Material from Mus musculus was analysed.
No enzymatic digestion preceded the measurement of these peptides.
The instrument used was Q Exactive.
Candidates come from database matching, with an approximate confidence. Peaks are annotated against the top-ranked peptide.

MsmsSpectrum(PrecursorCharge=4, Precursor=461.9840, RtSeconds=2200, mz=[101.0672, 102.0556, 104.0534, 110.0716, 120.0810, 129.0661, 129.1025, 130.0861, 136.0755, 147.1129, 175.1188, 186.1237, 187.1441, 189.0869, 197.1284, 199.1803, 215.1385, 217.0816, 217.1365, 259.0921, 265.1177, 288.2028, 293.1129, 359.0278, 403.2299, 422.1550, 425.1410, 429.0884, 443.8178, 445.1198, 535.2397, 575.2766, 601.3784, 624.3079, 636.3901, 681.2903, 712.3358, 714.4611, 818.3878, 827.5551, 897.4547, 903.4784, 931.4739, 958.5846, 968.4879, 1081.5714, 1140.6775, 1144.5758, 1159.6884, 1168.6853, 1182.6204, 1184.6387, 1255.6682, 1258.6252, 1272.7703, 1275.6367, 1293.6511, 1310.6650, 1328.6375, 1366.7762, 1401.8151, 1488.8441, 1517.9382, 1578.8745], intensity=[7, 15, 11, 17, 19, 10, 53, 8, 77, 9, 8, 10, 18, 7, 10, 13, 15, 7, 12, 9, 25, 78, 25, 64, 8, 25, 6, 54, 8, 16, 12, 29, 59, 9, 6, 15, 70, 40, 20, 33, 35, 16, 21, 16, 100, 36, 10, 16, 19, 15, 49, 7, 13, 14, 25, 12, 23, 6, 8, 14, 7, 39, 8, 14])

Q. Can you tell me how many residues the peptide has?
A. Its length is 16 residues.

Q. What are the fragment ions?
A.
175.1188  y1 +R
288.2028  y2 +L
403.2299  y3 +D
575.2766  y5 +GD
712.3358  y6 +H
897.4547  y8 +GK
968.4879  y9 +A
1081.5714  y10 +L
1182.6204  y11 +T
293.1129  b2 +YE
422.1550  b3 +E
535.2397  b4 +L
1293.6511  y12-NH3
265.1177  a2
129.0661  int. AG
186.1237  int. GK
187.1441  int. TL-CO
197.1284  int. TL-H2O
215.1385  int. TL
259.0921  int. EE
425.1410  int. HGDD
102.0556  imm(E)
110.0716  imm(H)
136.0755  imm(Y)

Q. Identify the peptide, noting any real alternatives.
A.
#1 YEELQTLAGKHGDDLR, firm

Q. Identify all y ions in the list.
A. y1, y2, y3, y5, y6, y8, y9, y10 and y11.

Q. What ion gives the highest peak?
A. You are looking at y9 at m/z 968.4879, which corresponds to the last 9 residues (AGKHGDDLR), charge 1+.